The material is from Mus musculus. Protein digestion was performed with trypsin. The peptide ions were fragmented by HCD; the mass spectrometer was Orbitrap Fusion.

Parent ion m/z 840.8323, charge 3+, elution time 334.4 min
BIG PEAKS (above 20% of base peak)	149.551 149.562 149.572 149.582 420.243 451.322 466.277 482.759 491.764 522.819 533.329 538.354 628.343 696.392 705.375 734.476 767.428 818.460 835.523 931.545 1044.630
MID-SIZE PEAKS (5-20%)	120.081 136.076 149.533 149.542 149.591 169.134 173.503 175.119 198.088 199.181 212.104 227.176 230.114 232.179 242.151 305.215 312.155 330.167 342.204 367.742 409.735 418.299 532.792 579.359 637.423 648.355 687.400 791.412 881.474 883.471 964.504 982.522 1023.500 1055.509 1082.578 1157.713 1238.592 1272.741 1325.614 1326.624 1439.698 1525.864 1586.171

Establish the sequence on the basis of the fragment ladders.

Precursor record: m/z 840.8323 | charge 3+ | neutral mass 2519.475 Da.

The y series is read from the C-terminus and starts from water plus a proton (19.018):
y1 451.322: +432.304 = K(+304.21)
y2 538.354: +87.032 = S
y3 637.423: +99.069 = V
y4 734.476: +97.053 = P
y5 835.523: +101.047 = T
From the last y ion up to MH+: 1684.96 = a gap (residues unknown)

From the N-terminus, the b series, with one proton (1.007) as its origin:
b1 420.243: +419.236 = D with the terminal +304.21
b2 533.329: +113.086 = L/I
b3 648.355: +115.026 = maybe D
b4 705.375: +57.020 = G
b5 818.460: +113.085 = L/I
b6 931.545: +113.085 = L/I
b7 1044.630: +113.085 = L/I
b8 1157.713: +113.083 = L/I
b9 1272.741: +115.028 = D

The complement of y 835.523 lies 413.23 from b 1272.741: a gap (residues unknown)

That gives [TMTpro]-DL(115.026 Da)GLLLLD(413.23 Da)TPVSK[TMTpro]; these steps do not settle the rest. Any L could be I.

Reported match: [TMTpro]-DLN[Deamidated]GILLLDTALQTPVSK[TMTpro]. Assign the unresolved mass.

115.026 Da is N[Deamidated], whose residues add up to 115.027.
413.23 Da is TALQ, whose residues add up to 413.227.
Peptide mass: 2519.471 Da (calculated).

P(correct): 0.99
Fragment annotation:
mz,ion
199.181,internal IL-CO
212.104,internal QT-H2O
227.176,internal IL
230.114,internal QT
242.151,internal LQ
305.215,tag ion
312.155,internal LDT-H2O
330.167,internal LDT
342.204,internal LLD
367.742,y4++
420.243,b1
451.322,y1
533.329,b2
538.354,y2
637.423,y3
648.355,b3
705.375,b4
734.476,y4
818.460,b5
835.523,y5
931.545,b6
1044.630,b7
1157.713,b8
1272.741,b9